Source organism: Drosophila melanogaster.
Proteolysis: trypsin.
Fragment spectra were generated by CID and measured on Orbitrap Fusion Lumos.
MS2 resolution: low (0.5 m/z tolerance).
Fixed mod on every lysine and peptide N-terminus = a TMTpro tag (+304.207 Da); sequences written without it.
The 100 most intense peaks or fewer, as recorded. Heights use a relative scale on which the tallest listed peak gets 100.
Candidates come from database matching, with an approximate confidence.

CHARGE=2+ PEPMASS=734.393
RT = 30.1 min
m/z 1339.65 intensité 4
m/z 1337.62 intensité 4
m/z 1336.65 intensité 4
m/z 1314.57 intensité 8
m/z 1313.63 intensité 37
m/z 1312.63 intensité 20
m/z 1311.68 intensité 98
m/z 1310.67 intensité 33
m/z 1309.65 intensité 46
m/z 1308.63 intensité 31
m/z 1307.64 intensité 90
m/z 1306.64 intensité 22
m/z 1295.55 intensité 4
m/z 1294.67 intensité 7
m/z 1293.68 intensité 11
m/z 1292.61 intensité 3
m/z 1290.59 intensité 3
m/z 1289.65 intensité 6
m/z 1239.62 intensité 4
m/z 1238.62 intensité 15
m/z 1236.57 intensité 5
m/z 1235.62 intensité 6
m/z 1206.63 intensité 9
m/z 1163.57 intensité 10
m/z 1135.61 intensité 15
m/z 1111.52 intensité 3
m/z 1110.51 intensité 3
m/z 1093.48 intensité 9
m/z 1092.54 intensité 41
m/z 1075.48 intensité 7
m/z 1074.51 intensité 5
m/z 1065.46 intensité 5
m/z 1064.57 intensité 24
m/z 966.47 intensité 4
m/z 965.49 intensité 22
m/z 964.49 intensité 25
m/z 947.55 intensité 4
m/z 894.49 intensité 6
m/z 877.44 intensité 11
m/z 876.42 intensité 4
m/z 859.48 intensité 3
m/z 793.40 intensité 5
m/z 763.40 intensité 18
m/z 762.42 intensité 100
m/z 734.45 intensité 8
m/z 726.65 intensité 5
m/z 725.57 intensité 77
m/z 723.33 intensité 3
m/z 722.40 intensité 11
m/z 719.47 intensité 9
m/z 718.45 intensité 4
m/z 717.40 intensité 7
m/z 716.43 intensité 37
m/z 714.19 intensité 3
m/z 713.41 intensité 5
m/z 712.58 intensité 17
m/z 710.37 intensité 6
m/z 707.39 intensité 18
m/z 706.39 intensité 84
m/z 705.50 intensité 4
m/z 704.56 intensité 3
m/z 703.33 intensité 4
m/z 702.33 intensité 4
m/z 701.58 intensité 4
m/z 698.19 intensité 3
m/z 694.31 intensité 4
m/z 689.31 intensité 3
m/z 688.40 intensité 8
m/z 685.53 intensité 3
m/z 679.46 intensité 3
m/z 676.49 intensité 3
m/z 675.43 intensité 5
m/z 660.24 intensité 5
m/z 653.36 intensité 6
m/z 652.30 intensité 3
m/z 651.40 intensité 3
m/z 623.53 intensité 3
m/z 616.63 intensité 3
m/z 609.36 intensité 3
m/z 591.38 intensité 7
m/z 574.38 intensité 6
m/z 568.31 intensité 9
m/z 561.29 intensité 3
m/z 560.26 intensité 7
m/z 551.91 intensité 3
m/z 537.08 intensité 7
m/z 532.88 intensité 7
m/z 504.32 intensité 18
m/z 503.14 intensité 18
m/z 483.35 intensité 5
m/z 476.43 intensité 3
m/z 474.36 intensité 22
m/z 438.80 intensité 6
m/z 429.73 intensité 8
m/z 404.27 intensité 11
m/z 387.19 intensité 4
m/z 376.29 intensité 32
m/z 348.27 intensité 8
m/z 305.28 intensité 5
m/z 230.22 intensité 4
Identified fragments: 404.27 y4, 675.43 y7 +TAV, 762.42 y8 +S, 877.44 y9 +D, 964.49 y10 +S, 1092.54 y11 +Q, 376.29 b1 +A, 504.32 b2 +Q, 591.38 b3 +S, 706.39 b4 +D, 793.40 b5 +S, 894.49 b6 +T, 1064.57 b8 +AV, 1135.61 b9 +A, 1206.63 b10 +A, 1293.68 b11 +S, 387.19 y4-NH3, 859.48 y9-H2O, 1074.51 y11-H2O, 1075.48 y11-NH3, 688.40 b4-H2O, 876.42 b6-H2O, 348.27 a1, 725.57 precursor-H2O²⁺, 707.39 b4+i, 763.40 y8+i, 1065.46 b8+i, 1093.48 y11+i, 1294.67 b11+i
Match: AQSDSTAVAASR (99%)
Theoretical neutral mass: 1466.7650 Da